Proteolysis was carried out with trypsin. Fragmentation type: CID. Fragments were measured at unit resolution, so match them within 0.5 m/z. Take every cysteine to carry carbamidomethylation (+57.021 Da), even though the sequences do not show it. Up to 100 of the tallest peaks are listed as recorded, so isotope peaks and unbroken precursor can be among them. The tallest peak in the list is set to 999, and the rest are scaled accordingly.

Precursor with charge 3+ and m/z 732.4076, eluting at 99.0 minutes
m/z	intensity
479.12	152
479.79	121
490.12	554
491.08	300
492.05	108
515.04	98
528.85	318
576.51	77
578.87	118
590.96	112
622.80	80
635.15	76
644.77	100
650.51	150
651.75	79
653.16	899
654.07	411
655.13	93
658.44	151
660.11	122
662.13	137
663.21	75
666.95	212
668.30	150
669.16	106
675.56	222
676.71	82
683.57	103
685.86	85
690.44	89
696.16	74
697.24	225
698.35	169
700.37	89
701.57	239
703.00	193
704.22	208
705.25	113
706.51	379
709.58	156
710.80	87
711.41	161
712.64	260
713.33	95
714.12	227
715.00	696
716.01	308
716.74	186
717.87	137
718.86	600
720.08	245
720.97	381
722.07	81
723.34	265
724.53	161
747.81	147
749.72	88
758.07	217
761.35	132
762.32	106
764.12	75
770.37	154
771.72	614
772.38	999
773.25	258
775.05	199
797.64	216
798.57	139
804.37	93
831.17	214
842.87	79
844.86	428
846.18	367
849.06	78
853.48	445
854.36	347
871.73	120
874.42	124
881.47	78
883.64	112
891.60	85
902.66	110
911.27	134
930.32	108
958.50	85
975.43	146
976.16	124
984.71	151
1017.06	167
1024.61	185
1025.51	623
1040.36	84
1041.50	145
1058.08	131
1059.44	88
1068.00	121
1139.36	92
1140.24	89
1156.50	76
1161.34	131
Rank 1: LDFNLVRVVVCNLYPFVK
Probability: 0.99
Other possibilities: n/a
Backbone bonds with an ion: 7 of 17; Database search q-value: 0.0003
Peak identities:
- 772.38: b13++
- 653.16: y5
- 715.00: b12++
- 1025.51: b17++
- 490.12: y4 or b4
- 853.48: y14++ or b14++
- 654.07: y5 iso1
- 528.85: b9++
- 658.44: b11++
- 1041.50: y17++
- 1139.36: y9
- 1040.36: y8
- 635.15: y5-H2O